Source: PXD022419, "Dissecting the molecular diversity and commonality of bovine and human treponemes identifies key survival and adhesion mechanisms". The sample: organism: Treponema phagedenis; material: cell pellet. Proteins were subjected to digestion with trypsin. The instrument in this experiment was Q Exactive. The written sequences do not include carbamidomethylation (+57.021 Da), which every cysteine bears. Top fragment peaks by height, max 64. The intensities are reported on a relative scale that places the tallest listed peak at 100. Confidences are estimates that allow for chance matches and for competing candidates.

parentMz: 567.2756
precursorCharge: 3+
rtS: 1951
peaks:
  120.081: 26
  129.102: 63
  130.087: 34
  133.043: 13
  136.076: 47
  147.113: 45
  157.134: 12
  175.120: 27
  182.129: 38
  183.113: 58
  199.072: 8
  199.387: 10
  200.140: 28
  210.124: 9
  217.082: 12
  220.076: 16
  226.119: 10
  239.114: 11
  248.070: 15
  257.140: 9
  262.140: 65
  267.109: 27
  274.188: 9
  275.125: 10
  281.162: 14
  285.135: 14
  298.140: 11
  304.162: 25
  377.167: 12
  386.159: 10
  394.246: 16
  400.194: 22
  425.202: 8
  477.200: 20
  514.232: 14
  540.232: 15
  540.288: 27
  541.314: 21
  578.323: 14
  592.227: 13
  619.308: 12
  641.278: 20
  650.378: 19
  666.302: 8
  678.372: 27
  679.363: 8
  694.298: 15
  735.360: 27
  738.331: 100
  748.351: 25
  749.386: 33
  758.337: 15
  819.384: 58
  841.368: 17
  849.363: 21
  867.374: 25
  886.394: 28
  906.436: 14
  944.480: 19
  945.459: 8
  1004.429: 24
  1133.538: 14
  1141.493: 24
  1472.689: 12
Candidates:
* QVALFHHEPTYDDK (prob. 0.99)
Monoisotopic mass: 1698.8002 Da
Share of listed intensity explained: 55%
Cleavages seen: 10 of 13
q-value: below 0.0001
From protein: MBL fold metallo-hydrolase (FUT82_13275, A0A0B7GRV1)
Protein positions: 275-288
Stretches of unproven order: Q1-V2, A3-F5
Interpreted peaks: [(120.081, "immonium F"), (129.102, "y1-H2O"), (130.087, "y1-NH3"), (136.076, "immonium Y"), (147.113, "y1"), (200.140, "a2"), (210.124, "b2-H2O"), (239.114, "internal HE-CO"), (257.140, "internal FH-CO"), (262.140, "y2"), (267.109, "internal HE"), (275.125, "internal HH"), (281.162, "b3-H2O"), (285.135, "internal FH"), (377.167, "y3"), (394.246, "b4-H2O"), (477.200, "internal PTYD"), (540.232, "y4"), (541.314, "b5-H2O"), (592.227, "internal PTYDD"), (641.278, "y5"), (678.372, "b6-H2O"), (679.363, "b6-NH3"), (738.331, "y6"), (849.363, "y7-H2O"), (867.374, "y7"), (944.480, "b8-H2O"), (945.459, "b8-NH3"), (1004.429, "y8"), (1141.493, "y9"), (1472.689, "y12")]